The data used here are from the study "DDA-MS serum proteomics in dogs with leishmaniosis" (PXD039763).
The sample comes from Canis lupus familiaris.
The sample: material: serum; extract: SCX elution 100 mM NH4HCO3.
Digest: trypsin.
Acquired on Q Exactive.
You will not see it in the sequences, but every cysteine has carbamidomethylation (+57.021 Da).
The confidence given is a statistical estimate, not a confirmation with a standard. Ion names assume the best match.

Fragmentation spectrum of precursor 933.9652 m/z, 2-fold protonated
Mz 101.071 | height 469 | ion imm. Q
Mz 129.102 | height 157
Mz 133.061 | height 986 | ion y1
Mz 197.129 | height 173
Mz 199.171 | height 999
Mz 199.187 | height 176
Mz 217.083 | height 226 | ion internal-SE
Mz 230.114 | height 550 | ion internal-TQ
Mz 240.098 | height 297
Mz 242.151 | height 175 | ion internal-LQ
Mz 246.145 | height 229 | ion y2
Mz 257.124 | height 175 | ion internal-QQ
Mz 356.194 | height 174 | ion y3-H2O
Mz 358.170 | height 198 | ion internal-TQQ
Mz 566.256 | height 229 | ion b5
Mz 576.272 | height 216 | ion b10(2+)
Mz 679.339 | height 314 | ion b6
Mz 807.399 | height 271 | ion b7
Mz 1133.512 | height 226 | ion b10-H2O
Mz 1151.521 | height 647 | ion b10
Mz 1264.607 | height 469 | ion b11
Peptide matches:
1. EAVEHLQQSELTQQLN, probability 0.90
Modified residues: none | Calculated monoisotopic mass: 1865.9119 Da | Precursor error: +2.1 ppm | Intensity explained: 76% | Bonds covered: 7 of 15 | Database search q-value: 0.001